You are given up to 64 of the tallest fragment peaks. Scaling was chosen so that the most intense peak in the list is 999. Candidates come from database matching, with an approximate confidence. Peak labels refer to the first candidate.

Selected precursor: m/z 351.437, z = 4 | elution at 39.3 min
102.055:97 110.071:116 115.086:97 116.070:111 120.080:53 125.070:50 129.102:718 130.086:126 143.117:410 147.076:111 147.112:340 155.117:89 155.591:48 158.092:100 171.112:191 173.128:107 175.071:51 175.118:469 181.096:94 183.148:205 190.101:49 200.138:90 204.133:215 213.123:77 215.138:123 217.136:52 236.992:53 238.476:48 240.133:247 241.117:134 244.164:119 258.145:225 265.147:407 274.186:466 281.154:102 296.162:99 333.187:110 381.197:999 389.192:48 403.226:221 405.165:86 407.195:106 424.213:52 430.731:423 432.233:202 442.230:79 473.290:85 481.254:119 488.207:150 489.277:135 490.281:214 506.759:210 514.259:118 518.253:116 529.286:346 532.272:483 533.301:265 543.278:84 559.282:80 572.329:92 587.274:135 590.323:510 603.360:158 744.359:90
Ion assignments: 175.118 = y1 +R, 274.186 = y2 +V, 403.226 = y3 +E, 518.253 = y4 +D, 381.197 = y6^2 +SR, 430.731 = y7^2 +V, 481.254 = y8^2 +T, 258.145 = b2 +KE, 442.230 = b4 +PS, 543.278 = b5 +T, 158.092 = y1-17, 744.359 = y6-17, 240.133 = b2-18, 241.117 = b2-17, 424.213 = b4-18, 488.207 = int. SRDE, 102.055 = imm E
Match: KEPSTVSRDEVR, confident, 99%
Molecular formula: C57H99N19O22
Bond coverage: 8 of 11
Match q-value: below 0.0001
Observed mass: 1401.719 Da
Order not shown by the fragments: K1-E2, P3-S4, S7-R8

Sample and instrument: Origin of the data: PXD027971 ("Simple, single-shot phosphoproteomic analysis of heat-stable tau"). The study covers Macaca mulatta and Rattus norvegicus. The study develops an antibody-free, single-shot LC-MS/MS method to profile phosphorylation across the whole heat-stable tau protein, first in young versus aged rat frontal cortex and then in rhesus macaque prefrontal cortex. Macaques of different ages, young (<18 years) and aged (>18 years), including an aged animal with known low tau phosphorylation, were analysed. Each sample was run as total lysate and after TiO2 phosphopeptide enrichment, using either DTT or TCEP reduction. Recorded for this sample: material: dorsolateral prefrontal cortex; time: 25.3 years of age; age group: aged; extract: heat-stable fraction, total lysate (unenriched). Peptides were produced with trypsin as the protease. Data acquired on Q Exactive.